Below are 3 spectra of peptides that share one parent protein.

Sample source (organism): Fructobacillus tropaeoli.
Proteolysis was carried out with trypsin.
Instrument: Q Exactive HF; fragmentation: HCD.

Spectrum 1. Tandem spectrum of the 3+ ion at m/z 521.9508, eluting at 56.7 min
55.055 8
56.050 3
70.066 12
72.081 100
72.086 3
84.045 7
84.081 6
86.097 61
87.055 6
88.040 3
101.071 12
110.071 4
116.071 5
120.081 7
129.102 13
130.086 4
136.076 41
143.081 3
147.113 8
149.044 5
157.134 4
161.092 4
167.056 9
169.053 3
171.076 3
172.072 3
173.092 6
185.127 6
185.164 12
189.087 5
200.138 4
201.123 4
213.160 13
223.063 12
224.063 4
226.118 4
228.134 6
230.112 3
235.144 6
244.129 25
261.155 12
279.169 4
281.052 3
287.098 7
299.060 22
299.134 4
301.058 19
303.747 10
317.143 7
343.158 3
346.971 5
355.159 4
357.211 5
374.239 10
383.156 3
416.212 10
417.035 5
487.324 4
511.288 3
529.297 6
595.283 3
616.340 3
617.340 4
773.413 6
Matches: {"STQVLYVGNDILNK": 0.99}
Peaks accounted for: 72.081 -> V immonium, 84.045 -> Q-NH3 immonium, 84.081 -> K-NH3 immonium, 86.097 -> L/I immonium, 87.055 -> N immonium, 88.040 -> D immonium, 101.071 -> Q immonium, 129.102 -> y1-H2O, 130.086 -> y1-NH3, 136.076 -> Y immonium, 147.113 -> y1, 161.092 -> a2, 171.076 -> b2-H2O, 172.072 -> internal GN, 185.164 -> internal VL-CO, 189.087 -> b2, 200.138 -> internal QV-CO, 213.160 -> internal VL, 228.134 -> internal QV, 230.112 -> internal TQ, 244.129 -> y2-NH3, 261.155 -> y2, 287.098 -> internal GND, 299.134 -> b3-H2O, 317.143 -> b3, 357.211 -> y3-NH3, 374.239 -> y3, 416.212 -> b4, 487.324 -> y4, 511.288 -> b5-H2O, 529.297 -> b5, 773.413 -> y7

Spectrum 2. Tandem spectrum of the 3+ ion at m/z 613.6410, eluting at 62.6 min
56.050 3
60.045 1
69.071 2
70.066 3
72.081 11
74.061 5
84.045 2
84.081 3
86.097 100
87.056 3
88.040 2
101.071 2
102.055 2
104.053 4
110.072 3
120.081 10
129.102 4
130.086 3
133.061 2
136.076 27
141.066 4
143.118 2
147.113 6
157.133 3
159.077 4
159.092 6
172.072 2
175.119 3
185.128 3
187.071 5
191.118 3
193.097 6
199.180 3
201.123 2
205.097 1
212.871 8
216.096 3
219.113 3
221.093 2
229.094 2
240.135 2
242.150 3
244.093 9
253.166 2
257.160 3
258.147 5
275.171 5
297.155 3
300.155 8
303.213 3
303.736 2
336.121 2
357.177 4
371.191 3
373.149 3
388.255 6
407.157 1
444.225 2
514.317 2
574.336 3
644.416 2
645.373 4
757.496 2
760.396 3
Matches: {"ADIAFGNGLGYDAWLQK": 0.99}
Peaks accounted for: 74.061 -> y1^2+, 84.045 -> Q-NH3 immonium, 84.081 -> K-NH3 immonium, 86.097 -> L/I immonium, 87.056 -> N immonium, 88.040 -> D immonium, 101.071 -> Q immonium, 120.081 -> F immonium, 129.102 -> y1-H2O, 130.086 -> y1-NH3, 136.076 -> Y immonium, 147.113 -> y1, 157.133 -> internal IA-CO, 159.077 -> a2, 159.092 -> W immonium, 172.072 -> internal GN, 185.128 -> internal IA, 187.071 -> b2, 191.118 -> internal AF-CO, 193.097 -> internal GY-CO, 205.097 -> internal FG, 219.113 -> internal AF, 221.093 -> internal GY, 229.094 -> internal GNG, 242.150 -> internal LQ, 257.160 -> y2-H2O, 258.147 -> y2-NH3, 275.171 -> y2, 300.155 -> b3, 336.121 -> internal GYD, 371.191 -> b4, 373.149 -> internal DAW, 388.255 -> y3, 407.157 -> internal GYDA, 574.336 -> y4, 645.373 -> y5, 760.396 -> y6

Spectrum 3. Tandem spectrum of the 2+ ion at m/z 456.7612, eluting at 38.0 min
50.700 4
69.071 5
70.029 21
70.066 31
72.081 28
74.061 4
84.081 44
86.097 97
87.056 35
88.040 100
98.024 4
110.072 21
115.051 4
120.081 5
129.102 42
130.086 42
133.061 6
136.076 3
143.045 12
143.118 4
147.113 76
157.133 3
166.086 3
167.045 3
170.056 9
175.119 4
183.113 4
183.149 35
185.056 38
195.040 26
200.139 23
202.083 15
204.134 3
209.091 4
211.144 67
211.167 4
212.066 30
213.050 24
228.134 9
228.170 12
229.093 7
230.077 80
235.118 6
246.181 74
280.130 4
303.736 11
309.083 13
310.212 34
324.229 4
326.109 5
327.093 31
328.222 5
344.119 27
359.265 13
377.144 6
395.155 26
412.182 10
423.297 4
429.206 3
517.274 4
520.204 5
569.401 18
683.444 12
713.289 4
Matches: {"DNNIPIVK": 0.99}
Peaks accounted for: 70.066 -> P immonium, 72.081 -> V immonium, 84.081 -> K-NH3 immonium, 86.097 -> L/I immonium, 87.056 -> N immonium, 88.040 -> a1, 129.102 -> y1-H2O, 130.086 -> y1-NH3, 147.113 -> y1, 183.149 -> internal IP-CO, 200.139 -> internal NI-CO, 202.083 -> a2, 211.144 -> internal IP, 212.066 -> b2-H2O, 213.050 -> b2-NH3, 228.134 -> internal NI, 228.170 -> y2-H2O, 229.093 -> internal NN, 230.077 -> b2, 246.181 -> y2, 310.212 -> internal PIV, 324.229 -> internal IPI, 326.109 -> b3-H2O, 327.093 -> b3-NH3, 344.119 -> b3, 359.265 -> y3, 423.297 -> internal IPIV, 569.401 -> y5, 683.444 -> y6

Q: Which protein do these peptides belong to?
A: ABC transporter substrate-binding protein (mtsA2, A0A3F3H2L0).

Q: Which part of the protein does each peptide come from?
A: ADIAFGNGLGYDAWLQK (91-107), STQVLYVGNDILNK (114-127), DNNIPIVK (267-274).

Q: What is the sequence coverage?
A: 39 of 302 residues covered (13%).